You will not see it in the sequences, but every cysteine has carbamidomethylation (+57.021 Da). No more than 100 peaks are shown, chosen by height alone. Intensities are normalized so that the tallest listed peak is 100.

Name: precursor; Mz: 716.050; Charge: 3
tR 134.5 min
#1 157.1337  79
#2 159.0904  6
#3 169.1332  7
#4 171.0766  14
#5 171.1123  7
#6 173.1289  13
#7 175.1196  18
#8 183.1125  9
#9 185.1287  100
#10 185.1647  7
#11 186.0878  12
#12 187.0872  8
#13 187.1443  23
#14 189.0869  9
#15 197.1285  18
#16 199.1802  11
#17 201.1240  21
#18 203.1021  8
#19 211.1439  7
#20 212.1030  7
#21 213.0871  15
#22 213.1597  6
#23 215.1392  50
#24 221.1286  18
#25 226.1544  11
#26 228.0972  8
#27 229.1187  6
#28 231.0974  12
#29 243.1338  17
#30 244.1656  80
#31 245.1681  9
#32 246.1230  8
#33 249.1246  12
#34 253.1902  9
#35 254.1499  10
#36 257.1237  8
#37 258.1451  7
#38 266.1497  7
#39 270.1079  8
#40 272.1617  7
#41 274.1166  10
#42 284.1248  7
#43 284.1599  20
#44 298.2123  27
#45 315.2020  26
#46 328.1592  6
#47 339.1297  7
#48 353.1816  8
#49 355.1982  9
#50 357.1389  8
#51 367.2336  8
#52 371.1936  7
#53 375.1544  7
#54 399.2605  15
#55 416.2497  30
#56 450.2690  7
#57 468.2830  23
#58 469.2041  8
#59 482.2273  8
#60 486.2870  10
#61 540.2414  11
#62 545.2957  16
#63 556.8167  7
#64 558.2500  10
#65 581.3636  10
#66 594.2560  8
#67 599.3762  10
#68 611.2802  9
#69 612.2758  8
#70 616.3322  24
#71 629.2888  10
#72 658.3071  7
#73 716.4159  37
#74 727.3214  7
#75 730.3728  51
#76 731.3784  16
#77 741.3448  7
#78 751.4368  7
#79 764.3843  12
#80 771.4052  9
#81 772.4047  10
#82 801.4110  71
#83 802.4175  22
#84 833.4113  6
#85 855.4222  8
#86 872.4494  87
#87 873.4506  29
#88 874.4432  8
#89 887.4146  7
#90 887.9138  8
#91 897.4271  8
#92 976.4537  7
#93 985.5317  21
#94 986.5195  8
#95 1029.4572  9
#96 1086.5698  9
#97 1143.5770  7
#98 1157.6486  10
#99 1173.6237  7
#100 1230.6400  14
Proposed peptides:
  ALLTSLSTEGSTLAANAETAPK (0.99)
Backbone bonds with an ion: 17 of 21
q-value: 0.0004
Source protein: Transcription factor TFIIIC triple barrel domain-containing protein (C43E11.12, H2KYW4)
Organism: Caenorhabditis elegans
Fragment ions: 244.1656: y2 | 315.2020: y3 | 416.2497: y4 | 545.2957: y5 | 616.3322: y6 | 730.3728: y7 | 801.4110: y8 | 872.4494: y9 | 985.5317: y10 | 1086.5698: y11 | 1173.6237: y12 | 1230.6400: y13 | 874.4432: y18²⁺ | 185.1287: b2 | 298.2123: b3 | 399.2605: b4 | 486.2870: b5 | 599.3762: b6 | 226.1544: y2-H2O | 855.4222: y9-NH3 | 468.2830: b5-H2O | 581.3636: b6-H2O | 1143.5770: b12-H2O | 157.1337: a2 | 171.0766: int TS-H2O | 173.1289: int SL-CO | 183.1125: int SL-H2O | 186.0878: int AN | 187.1443: int LT-CO | 189.0869: int TS | 197.1285: int LT-H2O | 201.1240: int SL | 203.1021: int TE-CO | 213.0871: int TE-H2O | 215.1392: int LT | 231.0974: int TE | 257.1237: int AAN | 328.1592: int AANA | 375.1544: int STEG | 245.1681: y2 iso1 | 731.3784: y7 iso1 | 802.4175: y8 iso1 | 873.4506: y9 iso1

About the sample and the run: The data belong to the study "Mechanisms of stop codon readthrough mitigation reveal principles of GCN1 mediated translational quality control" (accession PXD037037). Species in the dataset: Caenorhabditis elegans and Homo sapiens. The protease here was trypsin. The spectra come from Q Exactive HF, and fragmentation was by HCD.